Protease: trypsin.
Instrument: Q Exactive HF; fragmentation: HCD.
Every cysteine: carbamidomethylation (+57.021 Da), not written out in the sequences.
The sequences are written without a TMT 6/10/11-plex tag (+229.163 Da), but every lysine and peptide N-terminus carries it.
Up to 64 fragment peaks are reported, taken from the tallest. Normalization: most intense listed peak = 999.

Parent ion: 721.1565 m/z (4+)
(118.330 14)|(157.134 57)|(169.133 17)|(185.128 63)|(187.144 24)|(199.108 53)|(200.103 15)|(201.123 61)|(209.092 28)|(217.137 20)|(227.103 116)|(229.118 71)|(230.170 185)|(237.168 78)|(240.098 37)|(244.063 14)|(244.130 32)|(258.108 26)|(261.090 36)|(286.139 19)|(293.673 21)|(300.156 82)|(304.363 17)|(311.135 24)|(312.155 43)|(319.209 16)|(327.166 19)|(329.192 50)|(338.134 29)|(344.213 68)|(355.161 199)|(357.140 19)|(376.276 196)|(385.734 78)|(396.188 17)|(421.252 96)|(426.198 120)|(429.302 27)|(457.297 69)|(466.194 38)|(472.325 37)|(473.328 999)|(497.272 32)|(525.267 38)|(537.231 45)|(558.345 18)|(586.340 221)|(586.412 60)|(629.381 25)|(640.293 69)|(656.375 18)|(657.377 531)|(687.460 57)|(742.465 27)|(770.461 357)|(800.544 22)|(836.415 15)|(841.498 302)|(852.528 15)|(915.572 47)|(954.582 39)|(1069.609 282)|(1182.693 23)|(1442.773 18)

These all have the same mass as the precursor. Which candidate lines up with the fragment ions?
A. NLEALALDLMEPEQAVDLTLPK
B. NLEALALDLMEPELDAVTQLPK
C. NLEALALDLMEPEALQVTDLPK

A - NLEALALDLMEPEQAVDLTLPK.

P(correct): 0.99
What each peak is:
376.276 → y1
473.328 → y2
237.168 → y2²⁺
586.412 → y3
687.460 → y4
800.544 → y5
915.572 → y6
344.213 → b1
457.297 → b2
586.340 → b3
657.377 → b4
770.461 → b5
841.498 → b6
954.582 → b7
1069.609 → b8
1182.693 → b9
1442.773 → b11
429.302 → a2
558.345 → a3
629.381 → a4
742.465 → a5
157.134 → AL-CO internal
185.128 → AL internal
199.108 → EP-CO internal
200.103 → QA internal
201.123 → LD-CO internal
209.092 → EP-H2O internal
227.103 → EP internal
229.118 → LD internal
240.098 → EQ-H2O internal
258.108 → EQ internal
261.090 → ME internal
286.139 → AVD internal
300.156 → ALD internal
355.161 → PEQ internal
426.198 → PEQA internal
525.267 → PEQAV internal
640.293 → PEQAVD internal
230.170 → tag ion